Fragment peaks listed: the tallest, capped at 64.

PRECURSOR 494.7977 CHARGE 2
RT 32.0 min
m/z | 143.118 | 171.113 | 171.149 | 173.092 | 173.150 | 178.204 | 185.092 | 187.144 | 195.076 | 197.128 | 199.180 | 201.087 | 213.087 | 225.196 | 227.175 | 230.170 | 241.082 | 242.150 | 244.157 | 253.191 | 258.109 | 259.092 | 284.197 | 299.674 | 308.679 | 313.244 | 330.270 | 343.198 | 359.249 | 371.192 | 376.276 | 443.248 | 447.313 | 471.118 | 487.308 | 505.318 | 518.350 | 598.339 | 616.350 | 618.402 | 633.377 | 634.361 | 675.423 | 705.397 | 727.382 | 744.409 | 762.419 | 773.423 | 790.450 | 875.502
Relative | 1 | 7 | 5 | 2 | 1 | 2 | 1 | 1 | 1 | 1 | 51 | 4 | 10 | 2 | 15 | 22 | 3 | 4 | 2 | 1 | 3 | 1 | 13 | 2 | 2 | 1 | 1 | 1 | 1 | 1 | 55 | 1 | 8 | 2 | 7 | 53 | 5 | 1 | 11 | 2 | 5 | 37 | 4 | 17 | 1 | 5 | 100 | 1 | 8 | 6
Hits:
  LLGAEEK[TMT6plex], 95%
Elemental formula: C41[13C]4H78N9[15N]O14; Share of listed intensity explained: 85%; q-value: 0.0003; Measured neutral mass: 987.581 Da
Peak identities:
| m/z | ion |
|---|---|
| 762.419 | y5 |
| 376.276 | y1 |
| 505.318 | y2 |
| 199.180 | a2 |
| 634.361 | y3 |
| 230.170 | tag ion |
| 705.397 | y4 |
| 227.175 | b2 |
| 284.197 | b3 |
| 616.350 | y3-H2O |
| 487.308 | y2-H2O |
| 171.113 | internal LG |
| 875.502 | y6 |
| 744.409 | y5-H2O |
| 242.150 | internal LGA |
| 201.087 | internal AE |
| 258.109 | internal GAE |
| 241.082 | internal EE-H2O |
| 173.092 | internal AE-CO |
| 143.118 | internal LG-CO |
| 259.092 | internal EE |
| 371.192 | internal LGAE |
| 359.249 | y1-NH3 |

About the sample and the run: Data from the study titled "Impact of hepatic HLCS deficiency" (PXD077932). The origin of the sample is Mus musculus. Conditions of this sample: run type: fraction series; material: liver; genotype: Hlcs floxed; time: 24 h fasted; tmt mix: eGFP-injected control and iCre-injected Hlcs liver knockout; fraction: 21. Proteins were proteolysed with trypsin. MS2 spectra: HCD, acquired on Orbitrap Fusion Lumos.